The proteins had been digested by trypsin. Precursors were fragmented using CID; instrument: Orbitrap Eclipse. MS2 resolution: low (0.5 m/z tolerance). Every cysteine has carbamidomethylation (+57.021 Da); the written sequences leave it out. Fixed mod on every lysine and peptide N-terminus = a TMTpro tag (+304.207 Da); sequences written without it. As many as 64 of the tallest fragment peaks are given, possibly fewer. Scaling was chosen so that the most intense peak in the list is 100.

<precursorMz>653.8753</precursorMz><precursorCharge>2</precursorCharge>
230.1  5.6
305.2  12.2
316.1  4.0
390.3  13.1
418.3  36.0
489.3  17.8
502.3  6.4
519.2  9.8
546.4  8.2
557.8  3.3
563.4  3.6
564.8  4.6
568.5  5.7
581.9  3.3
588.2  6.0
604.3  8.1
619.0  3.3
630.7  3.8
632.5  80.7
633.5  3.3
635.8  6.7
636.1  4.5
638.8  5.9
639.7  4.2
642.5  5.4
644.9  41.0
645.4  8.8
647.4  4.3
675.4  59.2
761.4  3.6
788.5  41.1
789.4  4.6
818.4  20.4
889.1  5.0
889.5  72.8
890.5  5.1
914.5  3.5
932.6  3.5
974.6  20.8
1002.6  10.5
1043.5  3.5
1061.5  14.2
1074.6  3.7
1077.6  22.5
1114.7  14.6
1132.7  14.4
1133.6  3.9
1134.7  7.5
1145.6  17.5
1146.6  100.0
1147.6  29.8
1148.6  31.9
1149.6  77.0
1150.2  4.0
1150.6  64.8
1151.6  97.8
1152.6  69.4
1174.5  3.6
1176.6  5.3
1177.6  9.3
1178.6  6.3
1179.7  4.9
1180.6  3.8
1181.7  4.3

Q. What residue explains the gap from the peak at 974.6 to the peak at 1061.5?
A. It works out to 86.9, which fits serine (S) (residue mass 87.0).

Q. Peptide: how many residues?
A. 9 amino acid residues.

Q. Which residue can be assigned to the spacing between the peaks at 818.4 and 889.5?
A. Observed difference: 71.1. Matching residue: alanine (A). Residue mass: 71.0.

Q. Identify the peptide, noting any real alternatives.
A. LAGEIWSAR
Est. probability: 0.99

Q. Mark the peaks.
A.
- 519.2: y4
- 632.5: y5 +I
- 761.4: y6 +E
- 818.4: y7 +G
- 889.5: y8 +A
- 418.3: b1 +L
- 489.3: b2 +A
- 546.4: b3 +G
- 675.4: b4 +E
- 788.5: b5 +I
- 974.6: b6 +W
- 1061.5: b7 +S
- 1132.7: b8 +A
- 316.1: y3-17
- 502.3: y4-17
- 1043.5: b7-18
- 1114.7: b8-18
- 390.3: a1
- 647.4: a4
- 644.9: precursor-18^2
- 633.5: y5+i
- 789.4: b5+i
- 890.5: y8+i
- 1133.6: b8+i

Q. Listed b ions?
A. b1, b2, b3, b4, b5, b6, b7 and b8.

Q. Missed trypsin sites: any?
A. No.

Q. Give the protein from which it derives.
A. Activity regulator of membrane protease YbbK (KY5_1700c, A0A291Q5A7), residues 107 to 115; the same sequence is also encoded elsewhere (other genes: 1).